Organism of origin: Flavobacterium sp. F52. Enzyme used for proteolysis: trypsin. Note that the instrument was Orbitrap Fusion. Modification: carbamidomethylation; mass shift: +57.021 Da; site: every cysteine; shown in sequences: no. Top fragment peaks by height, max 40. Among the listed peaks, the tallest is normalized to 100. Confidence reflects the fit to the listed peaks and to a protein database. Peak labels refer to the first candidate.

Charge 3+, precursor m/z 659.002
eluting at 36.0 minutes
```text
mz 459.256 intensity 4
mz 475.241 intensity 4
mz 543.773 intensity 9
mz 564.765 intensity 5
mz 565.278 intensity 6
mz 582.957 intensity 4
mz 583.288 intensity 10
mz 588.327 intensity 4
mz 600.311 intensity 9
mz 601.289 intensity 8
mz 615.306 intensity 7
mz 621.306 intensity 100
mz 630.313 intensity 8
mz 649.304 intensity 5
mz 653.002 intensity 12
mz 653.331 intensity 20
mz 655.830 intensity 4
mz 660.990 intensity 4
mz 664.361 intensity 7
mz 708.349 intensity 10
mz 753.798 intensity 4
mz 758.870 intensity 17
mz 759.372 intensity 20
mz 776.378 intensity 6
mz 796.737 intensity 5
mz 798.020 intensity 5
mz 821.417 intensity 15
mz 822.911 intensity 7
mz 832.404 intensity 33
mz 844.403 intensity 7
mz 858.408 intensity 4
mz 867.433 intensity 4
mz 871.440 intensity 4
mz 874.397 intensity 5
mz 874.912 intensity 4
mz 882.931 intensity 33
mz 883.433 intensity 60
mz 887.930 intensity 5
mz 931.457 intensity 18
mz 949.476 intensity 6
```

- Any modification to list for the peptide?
  No, none to report.

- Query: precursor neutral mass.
  With 1.00728 as the proton mass, (m/z − 1.00728) × 3 = 1973.984 Da.

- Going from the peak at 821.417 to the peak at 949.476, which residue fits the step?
  The separation is 128.059, consistent with glutamine (Q) at residue mass 128.059.

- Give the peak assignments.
  b4 at 459.256, y8++ at 475.241, y9++ at 543.773, y10++ at 600.311, y5 at 621.306, parent-H2O+++ at 653.002, parent-NH3+++ at 653.331, y11-H2O++ at 655.830, y12++ at 708.349, y13++ at 758.870, y13++ M+1 at 759.372, b7 at 776.378, y7 at 821.417, y14++ at 832.404, b15++ at 858.408, b8-H2O at 871.440, y15++ at 882.931, y15++ M+1 at 883.433, y16++ at 931.457, y8 at 949.476

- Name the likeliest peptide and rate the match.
  LPTFTSEIHQSLSNCLK
Match probability: 99%

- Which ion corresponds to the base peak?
  What appears at m/z 621.306 is y5, namely the last 5 residues (SNCLK), charge 1+.

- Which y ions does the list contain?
  y5, y7, y8, y9, y10, y12, y13, y14, y15 and y16.

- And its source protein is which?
  Uncharacterized protein (SAMN02927916_4549, A0ABY0M408, Flavobacterium anhuiense), residues 43 to 59; number of other genes with the same peptide: 2.

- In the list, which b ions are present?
  b4, b7 and b15.